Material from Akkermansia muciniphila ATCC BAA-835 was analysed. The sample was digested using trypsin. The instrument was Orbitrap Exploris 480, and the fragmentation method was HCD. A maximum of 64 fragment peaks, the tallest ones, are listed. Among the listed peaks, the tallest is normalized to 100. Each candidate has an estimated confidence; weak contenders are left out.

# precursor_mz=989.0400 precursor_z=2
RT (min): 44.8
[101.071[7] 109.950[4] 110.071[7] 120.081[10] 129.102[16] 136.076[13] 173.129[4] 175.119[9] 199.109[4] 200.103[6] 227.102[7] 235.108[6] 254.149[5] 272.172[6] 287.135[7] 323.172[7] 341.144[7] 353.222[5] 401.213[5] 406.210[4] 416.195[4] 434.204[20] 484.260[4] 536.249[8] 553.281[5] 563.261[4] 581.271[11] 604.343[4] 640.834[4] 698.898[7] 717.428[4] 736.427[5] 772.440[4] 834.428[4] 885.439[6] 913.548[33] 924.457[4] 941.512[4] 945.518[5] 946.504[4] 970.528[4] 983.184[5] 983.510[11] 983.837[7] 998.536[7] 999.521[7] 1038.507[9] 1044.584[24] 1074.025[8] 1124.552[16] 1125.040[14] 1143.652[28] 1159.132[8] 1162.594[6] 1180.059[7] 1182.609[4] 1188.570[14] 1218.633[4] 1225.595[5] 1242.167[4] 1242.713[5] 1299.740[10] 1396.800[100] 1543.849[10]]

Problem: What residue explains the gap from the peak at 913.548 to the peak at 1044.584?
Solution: That is a gap of 131.036, so it matches methionine (M) (residue mass 131.040).

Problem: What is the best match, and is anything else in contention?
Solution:
1) FSAQFPGVVMPVITSQLR | firm

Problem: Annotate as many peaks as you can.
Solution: y13 (1396.800), y8 (913.548), y10 (1143.652), y9 (1044.584), b4 (434.204), b5 (581.271), F immonium (120.081), y12 (1299.740), y14 (1543.849), y1 (175.119), y13^2 (698.898), internal SAQ (287.135), Q immonium (101.071), b2 (235.108), internal AQ (200.103), a5 (553.281), internal PGV (254.149), y11 (1242.713), internal PGVVM (484.260), y5 (604.343), y14^2 (772.440), b8 (834.428), b4-H2O (416.195), a4 (406.210), b5-H2O (563.261), y6 (717.428)

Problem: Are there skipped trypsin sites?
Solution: No, none.

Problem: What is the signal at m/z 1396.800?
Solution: The peak at m/z 1396.800 belongs to y13, i.e. the last 13 residues (PGVVMPVITSQLR), charge 1+.